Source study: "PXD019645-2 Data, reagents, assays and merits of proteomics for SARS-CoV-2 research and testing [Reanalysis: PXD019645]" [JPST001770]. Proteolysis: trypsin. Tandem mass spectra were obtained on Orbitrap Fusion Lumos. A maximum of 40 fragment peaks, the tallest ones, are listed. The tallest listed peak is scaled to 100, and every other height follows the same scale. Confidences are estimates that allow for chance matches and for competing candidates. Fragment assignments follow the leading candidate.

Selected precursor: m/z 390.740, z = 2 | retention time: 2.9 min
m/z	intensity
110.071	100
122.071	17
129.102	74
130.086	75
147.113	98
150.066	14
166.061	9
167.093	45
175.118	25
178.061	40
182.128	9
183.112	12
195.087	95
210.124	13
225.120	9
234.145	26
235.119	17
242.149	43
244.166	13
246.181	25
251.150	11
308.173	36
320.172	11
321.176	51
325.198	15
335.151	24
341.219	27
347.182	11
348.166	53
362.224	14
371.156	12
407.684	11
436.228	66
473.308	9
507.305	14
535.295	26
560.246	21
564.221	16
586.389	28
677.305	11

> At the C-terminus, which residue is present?
K, that is, lysine.

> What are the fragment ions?
147.113 = y1; 246.181 = y2; 473.308 = y4; 586.389 = y5; 362.224 = y6(2+); 195.087 = b2; 308.173 = b3; 436.228 = b4; 535.295 = b5; 129.102 = y1-H2O; 130.086 = y1-NH3; 167.093 = a2; 507.305 = a5; 242.149 = int(LQ); 251.150 = int(HL); 341.219 = int(LQV); 110.071 = Imm-H

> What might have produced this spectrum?
GHLQVVK, confident

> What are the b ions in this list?
b2, b3, b4 and b5.